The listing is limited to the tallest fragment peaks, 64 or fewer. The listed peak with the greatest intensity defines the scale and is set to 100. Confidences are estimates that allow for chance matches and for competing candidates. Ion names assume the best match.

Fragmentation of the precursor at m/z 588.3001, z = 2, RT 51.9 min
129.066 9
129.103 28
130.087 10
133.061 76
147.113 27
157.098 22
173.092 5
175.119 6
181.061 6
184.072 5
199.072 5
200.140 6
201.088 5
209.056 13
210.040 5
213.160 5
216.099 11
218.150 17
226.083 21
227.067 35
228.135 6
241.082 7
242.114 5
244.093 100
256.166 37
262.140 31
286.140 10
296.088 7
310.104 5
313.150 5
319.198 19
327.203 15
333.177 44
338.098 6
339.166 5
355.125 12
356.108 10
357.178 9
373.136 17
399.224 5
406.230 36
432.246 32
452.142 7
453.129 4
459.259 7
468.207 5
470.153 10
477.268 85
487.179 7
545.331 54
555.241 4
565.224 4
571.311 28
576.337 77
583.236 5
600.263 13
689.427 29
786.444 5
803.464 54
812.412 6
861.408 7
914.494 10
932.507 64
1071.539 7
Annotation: 147.113 y1 +K, 218.150 y2 +A, 319.198 y3 +T, 406.230 y4 +S, 477.268 y5 +A, 576.337 y6 +V, 689.427 y7 +L, 803.464 y8 +N, 932.507 y9 +E, 244.093 b2 +DQ, 373.136 b3 +E, 487.179 b4 +N, 600.263 b5 +L, 129.103 y1-H2O, 130.087 y1-NH3, 200.140 y2-H2O, 459.259 y5-H2O, 786.444 y8-NH3, 914.494 y9-H2O, 226.083 b2-H2O, 227.067 b2-NH3, 355.125 b3-H2O, 356.108 b3-NH3, 470.153 b4-NH3, 583.236 b5-NH3, 216.099 a2, 173.092 TA internal, 213.160 LV internal, 228.135 NL internal, 327.203 NLV internal, 339.166 ENL-H2O internal, 357.178 ENL internal
Call: DQENLVASTAK
Conf.: 99%
Also possible: none found
Mods: none
Explained intensity: 62%
Cleavages seen: 9 of 10
Species: Homo sapiens
Observed mass: 1174.586 Da
Order not shown by the fragments: D1-Q2

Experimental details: The sample analysed here came from Homo sapiens. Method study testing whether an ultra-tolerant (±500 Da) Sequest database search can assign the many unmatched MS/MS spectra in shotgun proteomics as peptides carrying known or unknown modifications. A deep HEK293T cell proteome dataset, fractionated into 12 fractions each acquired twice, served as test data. Recorded for this sample: strain: HEK293T; material: cells; method: Q Exactive, data-dependent MS/MS. Digestion enzyme: trypsin. Fragmentation = HCD.